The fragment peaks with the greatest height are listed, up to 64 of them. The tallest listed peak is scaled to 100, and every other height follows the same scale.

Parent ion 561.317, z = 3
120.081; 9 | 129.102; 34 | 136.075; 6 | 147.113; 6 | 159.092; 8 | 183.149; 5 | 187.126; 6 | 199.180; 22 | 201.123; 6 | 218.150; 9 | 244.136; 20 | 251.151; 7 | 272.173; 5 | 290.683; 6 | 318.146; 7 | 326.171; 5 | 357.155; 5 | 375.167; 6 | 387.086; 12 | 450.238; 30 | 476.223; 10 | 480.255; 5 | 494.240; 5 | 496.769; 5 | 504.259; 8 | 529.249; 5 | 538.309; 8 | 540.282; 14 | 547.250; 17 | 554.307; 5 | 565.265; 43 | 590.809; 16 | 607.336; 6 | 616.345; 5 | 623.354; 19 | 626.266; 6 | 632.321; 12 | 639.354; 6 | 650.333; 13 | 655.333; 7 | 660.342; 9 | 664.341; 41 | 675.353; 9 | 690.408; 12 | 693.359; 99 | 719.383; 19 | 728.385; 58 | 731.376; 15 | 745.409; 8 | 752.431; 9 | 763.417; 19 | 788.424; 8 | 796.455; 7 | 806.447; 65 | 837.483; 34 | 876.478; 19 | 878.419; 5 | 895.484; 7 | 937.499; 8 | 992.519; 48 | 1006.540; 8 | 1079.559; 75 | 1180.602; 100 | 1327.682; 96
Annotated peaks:
  147.11 y1 +K
  218.15 y2 +A
  450.24 y4 +TM
  565.27 y5 +D
  693.36 y6 +K
  806.45 y7 +I
  992.52 y8 +W
  496.77 y8++
  1079.56 y9 +S
  540.28 y9++
  1180.60 y10 +T
  590.81 y10++
  1327.68 y11 +F
  664.34 y11++
  728.39 y12++ +K
  129.10 y1-H2O
  201.12 y2-NH3
  547.25 y5-H2O
  675.35 y6-H2O
  788.42 y7-H2O
  655.33 y11-H2O++
  719.38 y12-H2O++
  199.18 a2
  357.16 internal TSW-H2O
  375.17 internal TSW
  120.08 F immonium
  159.09 W immonium
ID: LIKFTSWIKDTMAK
How sure: 99%
Mods: none
Theoretical neutral mass: 1680.9273 Da
Intensity explained: 71%
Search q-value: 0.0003
Order taken from the database: T11-M12

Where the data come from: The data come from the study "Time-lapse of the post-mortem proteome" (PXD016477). The sample was sourced from Mus musculus. The sample: strain: CBB6F1; material: mandible (dentary); genotype: wild type; treatment: post-mortem at 21 °C; time: 24 h post-mortem. The enzyme used for digestion was trypsin. The mass spectrometer used for acquisition was Q Exactive.